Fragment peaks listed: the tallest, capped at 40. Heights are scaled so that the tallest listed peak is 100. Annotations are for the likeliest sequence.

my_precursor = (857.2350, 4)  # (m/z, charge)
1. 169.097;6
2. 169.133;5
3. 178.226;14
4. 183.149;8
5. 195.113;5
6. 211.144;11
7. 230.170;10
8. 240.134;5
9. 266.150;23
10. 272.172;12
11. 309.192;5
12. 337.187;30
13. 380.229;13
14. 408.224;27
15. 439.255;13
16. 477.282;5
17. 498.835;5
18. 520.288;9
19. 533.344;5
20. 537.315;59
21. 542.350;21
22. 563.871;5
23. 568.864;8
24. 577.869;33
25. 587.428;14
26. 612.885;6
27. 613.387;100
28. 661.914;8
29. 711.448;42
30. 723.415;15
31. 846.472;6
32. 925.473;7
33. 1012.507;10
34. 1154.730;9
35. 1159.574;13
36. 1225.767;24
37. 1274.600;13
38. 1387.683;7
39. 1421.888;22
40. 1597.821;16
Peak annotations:
  272.172 y2 +PR
  537.315 y5 +PPA
  723.415 y7 +SV
  925.473 y9 +SD
  1012.507 y10 +S
  1159.574 y11 +F
  1274.600 y12 +D
  1387.683 y13 +L
  1597.821 y15 +PL
  587.428 b1 +[TMT6plex]-K[TMT6plex]
  498.835 b6(2+)
  542.350 b7(2+) +S
  1154.730 b8 +A
  577.869 b8(2+)
  1225.767 b9 +A
  613.387 b9(2+)
  661.914 b10(2+) +P
  1421.888 b11 +V
  711.448 b11(2+)
  520.288 y5-17
  533.344 b7-18(2+)
  568.864 b8-18(2+)
  169.097 internal-PA
  183.149 internal-PL-28
  195.113 internal-PP
  211.144 internal-PL
  240.134 internal-PAA
  266.150 internal-PPA
  337.187 internal-PPAA
  408.224 internal-PPAAA
  439.255 internal-PLLD
  230.170 tag ion
Proposed sequence: [TMT6plex]-K[TMT6plex]PAAGLSAAPVPPAAAPLLDFSSDSVPPAPR [confident, 99%]
Mods: a TMT 6/10/11-plex tag on the N-terminus and a TMT 6/10/11-plex tag on K1
Molecular formula: C151[13C]8H255N37[15N]2O44
Calculated mass: 3424.9124 Da
Precursor error: -0.4 ppm
Bonds covered: 16 of 30
Protein match: Reticulon-4 (Rtn4, Q99P72)
Protein positions: 59-89
Organism: Mus musculus
Order not shown by the fragments: P2-L6, P12-A16, P17-L18, S23-D24, S25-V26, P27-A29, P30-R31

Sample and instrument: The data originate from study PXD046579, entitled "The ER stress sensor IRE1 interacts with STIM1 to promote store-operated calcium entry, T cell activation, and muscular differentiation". The sample originates from Mus musculus. Enzymatic digestion was performed using trypsin. Data were collected with HCD fragmentation on Orbitrap Fusion Lumos.